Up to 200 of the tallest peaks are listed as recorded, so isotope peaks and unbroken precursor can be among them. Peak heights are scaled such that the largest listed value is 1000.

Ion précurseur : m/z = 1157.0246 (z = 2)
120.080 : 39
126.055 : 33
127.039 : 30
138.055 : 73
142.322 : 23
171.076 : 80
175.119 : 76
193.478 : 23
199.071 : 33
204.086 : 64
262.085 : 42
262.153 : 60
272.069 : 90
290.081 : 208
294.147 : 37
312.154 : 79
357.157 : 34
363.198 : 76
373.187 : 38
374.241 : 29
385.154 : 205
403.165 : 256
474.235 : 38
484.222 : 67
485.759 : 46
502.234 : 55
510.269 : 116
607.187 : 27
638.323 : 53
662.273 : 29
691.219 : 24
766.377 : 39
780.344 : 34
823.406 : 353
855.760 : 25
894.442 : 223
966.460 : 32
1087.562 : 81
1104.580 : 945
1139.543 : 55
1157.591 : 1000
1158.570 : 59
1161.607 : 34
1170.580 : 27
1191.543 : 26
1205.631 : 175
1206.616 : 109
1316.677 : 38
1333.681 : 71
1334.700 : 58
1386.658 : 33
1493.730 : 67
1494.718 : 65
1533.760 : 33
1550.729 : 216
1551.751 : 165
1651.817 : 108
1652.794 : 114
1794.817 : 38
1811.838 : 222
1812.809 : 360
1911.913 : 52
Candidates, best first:
  EC(+57.02)LVC(+57.02)TGC(+57.02)QTPLAGQQFTSR (99%)
Modified residues: carbamidomethylation on C2, carbamidomethylation on C5 and carbamidomethylation on C8 | Calculated mass: 2312.0348 Da | Error: -0.1 ppm | Intensity explained: 57% | Bond coverage: 17 of 19 | From protein: Four and a half LIM domains protein 3 (FHL3, Q13643) | Taxon: Homo sapiens | Neutral mass: 2312.035 Da | Stretches of unproven order: E1-C2, P11-L12
Fragment ions:
immonium F 120.080
y1 175.119
a2 262.085
y2 262.153
b2-18 272.069
b2 290.081
y3 363.198
b3-18 385.154
b3 403.165
a4 474.235
b4-18 484.222
b4 502.234
y4 510.269
y5 638.323
b5 662.273
y6 766.377
y7 823.406
y8 894.442
y10-17 1087.562
y10 1104.580
y11 1205.631
y12-17 1316.677
y12 1333.681
y13 1493.730
y14 1550.729
y15 1651.817
y16-17 1794.817
y16 1811.838

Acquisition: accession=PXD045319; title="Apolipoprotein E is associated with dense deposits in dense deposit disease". Material from Homo sapiens was analysed. Digestion enzyme: trypsin.